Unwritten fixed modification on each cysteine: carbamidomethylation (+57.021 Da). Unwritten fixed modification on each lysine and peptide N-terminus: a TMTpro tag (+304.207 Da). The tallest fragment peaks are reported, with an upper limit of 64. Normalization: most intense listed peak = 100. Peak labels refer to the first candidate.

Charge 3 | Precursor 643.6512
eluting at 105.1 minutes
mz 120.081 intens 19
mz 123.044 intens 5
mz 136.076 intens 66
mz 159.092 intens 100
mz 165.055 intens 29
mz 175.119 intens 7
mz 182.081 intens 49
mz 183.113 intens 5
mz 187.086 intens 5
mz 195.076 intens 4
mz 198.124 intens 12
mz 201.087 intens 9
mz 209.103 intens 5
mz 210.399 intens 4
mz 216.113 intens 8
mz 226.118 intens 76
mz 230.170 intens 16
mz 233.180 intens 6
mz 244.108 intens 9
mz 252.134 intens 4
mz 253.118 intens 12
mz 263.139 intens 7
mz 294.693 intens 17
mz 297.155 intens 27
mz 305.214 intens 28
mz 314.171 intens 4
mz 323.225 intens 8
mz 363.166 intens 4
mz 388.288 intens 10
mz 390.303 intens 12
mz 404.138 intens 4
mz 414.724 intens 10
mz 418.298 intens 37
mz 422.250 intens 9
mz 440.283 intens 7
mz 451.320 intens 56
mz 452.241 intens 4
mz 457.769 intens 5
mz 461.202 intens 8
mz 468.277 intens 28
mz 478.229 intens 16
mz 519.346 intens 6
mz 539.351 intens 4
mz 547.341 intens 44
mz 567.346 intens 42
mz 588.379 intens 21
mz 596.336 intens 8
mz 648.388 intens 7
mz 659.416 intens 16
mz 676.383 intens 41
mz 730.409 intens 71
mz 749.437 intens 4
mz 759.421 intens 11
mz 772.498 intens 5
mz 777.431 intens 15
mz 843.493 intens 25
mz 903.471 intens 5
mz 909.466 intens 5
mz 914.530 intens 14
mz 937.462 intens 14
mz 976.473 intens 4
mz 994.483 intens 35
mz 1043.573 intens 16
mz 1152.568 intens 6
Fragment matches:
Imm-Y 136.08
Imm-W 159.09
y1 182.08
internal PQ-CO 198.12
internal GW-CO 216.11
internal PQ 226.12
internal GW 244.11
y2 253.12
internal APQ 297.16
whole tag 305.21
y3-H2O 363.17
a1 390.30
internal CGW 404.14
b1 418.30
y4-NH3 461.20
y4 478.23
a2 519.35
b2 547.34
a3 648.39
b3 676.38
a4 749.44
b4-H2O 759.42
b4 777.43
a5 909.47
b5 937.46
b6-H2O 976.47
b6 994.48
Top hit: LEETCGWLSAPQAY - almost certain, 99%
Formula: C80[13C]7H130N18[15N]2O27S | Error: +0.4 ppm | Cleavages seen: 9 of 13 | Protein: 1,4-alpha-glucan branching enzyme (Gbe1, A0A0G2JTB2) | Species: Rattus norvegicus | Residues whose order the peaks leave open: W7-A10, P11-Q12

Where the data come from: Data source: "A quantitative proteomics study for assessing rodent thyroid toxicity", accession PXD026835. Sample origin: Rattus norvegicus. Recorded for this sample: strain: Wistar (RjHan:WI), male; material: liver; fraction: 1. The proteins were cleaved with trypsin. Acquired on Q Exactive HF with HCD.